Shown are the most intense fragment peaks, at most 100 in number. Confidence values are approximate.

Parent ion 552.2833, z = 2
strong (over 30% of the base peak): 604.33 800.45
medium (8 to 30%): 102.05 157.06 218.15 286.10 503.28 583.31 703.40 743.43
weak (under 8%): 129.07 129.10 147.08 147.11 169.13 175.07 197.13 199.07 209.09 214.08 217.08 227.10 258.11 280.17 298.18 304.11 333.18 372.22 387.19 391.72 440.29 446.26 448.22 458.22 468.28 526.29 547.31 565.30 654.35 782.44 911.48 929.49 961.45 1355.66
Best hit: ESSPVGTAIGSV
Posterior probability: 0.98
Alternative assignments: none found
Modified residues: none | From protein: Cadherin-10 (CDH10, Q9Y6N8) | Location: 280-291 | Species: Homo sapiens | Precursor neutral mass: 1102.552 Da
Fragment ions:
y5 446.26
y6 547.31
y7 604.33
y8 703.40
y9 800.45
b2 217.08
b3 304.11
y9-H2O 782.44
b2-H2O 199.07
b3-H2O 286.10
a1 102.05
internal SS-CO 147.08
internal SS-H2O 157.06
internal PV-CO 169.13
internal SS 175.07
internal PV 197.13

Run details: Source organism: Homo sapiens. Protease treatment was omitted before the peptides were measured. Instrument: Orbitrap Fusion.